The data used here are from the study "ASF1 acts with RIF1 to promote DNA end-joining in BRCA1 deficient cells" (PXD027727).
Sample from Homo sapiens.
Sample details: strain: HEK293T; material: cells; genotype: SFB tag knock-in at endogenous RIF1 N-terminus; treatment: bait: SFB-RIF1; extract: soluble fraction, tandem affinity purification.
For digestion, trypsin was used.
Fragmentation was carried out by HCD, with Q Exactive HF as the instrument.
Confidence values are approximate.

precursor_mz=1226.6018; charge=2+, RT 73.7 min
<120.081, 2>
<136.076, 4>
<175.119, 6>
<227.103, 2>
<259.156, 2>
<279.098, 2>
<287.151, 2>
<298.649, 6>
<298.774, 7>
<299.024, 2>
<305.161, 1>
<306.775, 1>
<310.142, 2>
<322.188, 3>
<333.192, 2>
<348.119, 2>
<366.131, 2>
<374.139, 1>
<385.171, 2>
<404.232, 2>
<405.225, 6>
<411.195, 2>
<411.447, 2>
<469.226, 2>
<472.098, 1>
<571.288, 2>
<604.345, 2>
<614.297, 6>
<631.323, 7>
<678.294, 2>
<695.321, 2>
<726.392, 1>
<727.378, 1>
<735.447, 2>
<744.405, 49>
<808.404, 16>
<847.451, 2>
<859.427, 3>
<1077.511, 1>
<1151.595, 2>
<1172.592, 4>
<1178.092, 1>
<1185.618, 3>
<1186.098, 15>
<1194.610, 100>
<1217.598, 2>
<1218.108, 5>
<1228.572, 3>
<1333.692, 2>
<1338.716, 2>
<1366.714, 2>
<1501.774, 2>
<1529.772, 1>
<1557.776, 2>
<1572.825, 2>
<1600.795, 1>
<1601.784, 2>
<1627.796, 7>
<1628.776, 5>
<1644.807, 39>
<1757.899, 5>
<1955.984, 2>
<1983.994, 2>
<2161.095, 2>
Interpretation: RFQAQSLGTTYIYDIPEM(ox)FR
Reliability: 90%
Other contenders: none
Mods: oxidation on M18
Elemental formula: C111H166N28O33S
Monoisotopic mass: 2451.1893 Da
Intensity explained: 71%
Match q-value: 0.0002
Protein: Acetyl-CoA carboxylase 1 (ACACA, Q13085)
Organism: Homo sapiens
Residues the ladder does not order: R1-I12, P16-E17
Peak annotations: 120.081 -> immonium F, 136.076 -> immonium Y, 175.119 -> y1+, 287.151 -> b2-NH3+, 305.161 -> y2-NH3+, 322.188 -> y2+, 374.139 -> internal-PEM(ox), 405.225 -> y3-CH4SO+, 469.226 -> y3+, 631.323 -> y5-CH4SO+, 678.294 -> y5-NH3+, 695.321 -> y5+, 744.405 -> y6-CH4SO+, 808.404 -> y6+, 1194.610 -> parent-CH4SO++, 1217.598 -> parent-H2O++, 1218.108 -> parent-H2O++ isotope, 1338.716 -> a12+, 1366.714 -> b12+, 1501.774 -> a13+, 1529.772 -> b13+, 1644.807 -> b14+, 1757.899 -> b15+, 1955.984 -> a17+, 1983.994 -> b17+